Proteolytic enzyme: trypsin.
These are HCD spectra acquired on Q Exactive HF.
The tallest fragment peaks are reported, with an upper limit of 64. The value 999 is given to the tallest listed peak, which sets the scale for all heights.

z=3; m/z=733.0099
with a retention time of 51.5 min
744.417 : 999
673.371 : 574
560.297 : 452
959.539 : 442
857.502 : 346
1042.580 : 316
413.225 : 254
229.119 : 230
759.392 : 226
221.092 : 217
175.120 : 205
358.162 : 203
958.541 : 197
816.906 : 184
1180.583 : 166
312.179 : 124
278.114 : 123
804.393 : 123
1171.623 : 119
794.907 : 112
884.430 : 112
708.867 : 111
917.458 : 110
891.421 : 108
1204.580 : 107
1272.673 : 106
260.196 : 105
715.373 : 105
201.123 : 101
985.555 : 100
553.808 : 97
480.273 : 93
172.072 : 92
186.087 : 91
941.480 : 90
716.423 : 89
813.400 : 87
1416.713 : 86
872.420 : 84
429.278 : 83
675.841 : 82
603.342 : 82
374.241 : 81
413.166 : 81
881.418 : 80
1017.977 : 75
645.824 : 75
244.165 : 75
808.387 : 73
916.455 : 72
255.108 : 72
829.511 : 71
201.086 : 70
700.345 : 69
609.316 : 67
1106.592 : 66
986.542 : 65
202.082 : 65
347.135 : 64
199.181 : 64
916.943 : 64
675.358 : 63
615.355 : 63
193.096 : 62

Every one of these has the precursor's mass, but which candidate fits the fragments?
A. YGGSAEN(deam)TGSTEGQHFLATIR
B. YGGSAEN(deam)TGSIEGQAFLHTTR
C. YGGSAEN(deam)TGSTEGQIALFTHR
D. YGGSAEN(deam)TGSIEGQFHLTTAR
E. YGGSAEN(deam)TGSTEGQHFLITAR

C, YGGSAEN(deam)TGSTEGQIALFTHR.

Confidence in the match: confident
Fragment matches: y1 at 175.120 | internal GQ at 186.087 | a2 at 193.096 | internal AE at 201.086 | internal GGS at 202.082 | b2 at 221.092 | b3 at 278.114 | y2 at 312.179 | b4-18 at 347.135 | y3 at 413.225 | y4 at 560.297 | y5 at 673.371 | y13-17^2+ at 700.345 | y13^2+ at 708.867 | y6 at 744.417 | y14^2+ at 759.392 | y15-17^2+ at 808.387 | y15^2+ at 816.906 | y7 at 857.502 | y16-18^2+ at 872.420 | y16^2+ at 881.418 | y17^2+ at 916.943 | y8 at 985.555 | y9 at 1042.580 | y10 at 1171.623 | y11 at 1272.673 | y13 at 1416.713